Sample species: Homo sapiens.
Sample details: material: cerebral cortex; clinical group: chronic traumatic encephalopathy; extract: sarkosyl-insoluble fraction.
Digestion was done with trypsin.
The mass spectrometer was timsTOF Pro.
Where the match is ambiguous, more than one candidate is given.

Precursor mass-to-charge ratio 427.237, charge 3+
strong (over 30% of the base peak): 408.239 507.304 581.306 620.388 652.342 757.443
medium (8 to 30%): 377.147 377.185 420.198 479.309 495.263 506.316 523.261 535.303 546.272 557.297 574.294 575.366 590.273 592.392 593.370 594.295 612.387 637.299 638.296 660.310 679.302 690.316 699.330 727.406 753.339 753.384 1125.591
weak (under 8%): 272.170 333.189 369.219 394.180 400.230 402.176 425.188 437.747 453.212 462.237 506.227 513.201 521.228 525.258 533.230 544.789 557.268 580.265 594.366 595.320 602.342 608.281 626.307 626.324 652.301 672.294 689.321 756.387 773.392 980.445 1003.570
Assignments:
m/z 377.147: C(pam)TT internal
m/z 408.239: b4
m/z 479.309: a5
m/z 506.227: y4-NH3
m/z 507.304: b5
m/z 523.261: y4
m/z 592.392: a6
m/z 620.388: b6
m/z 660.310: y5
m/z 757.443: b7
m/z 773.392: y6
Assignment: RPPGVLHC(pam)TTK (prob. 90%)
Mods: propionamide on C8
Calculated mass: 1278.6867 Da
Intensity explained: 31%
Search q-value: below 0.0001
Protein match: 2',3'-cyclic-nucleotide 3'-phosphodiesterase (CNP, P09543)
Residues: 245-255
Species: Homo sapiens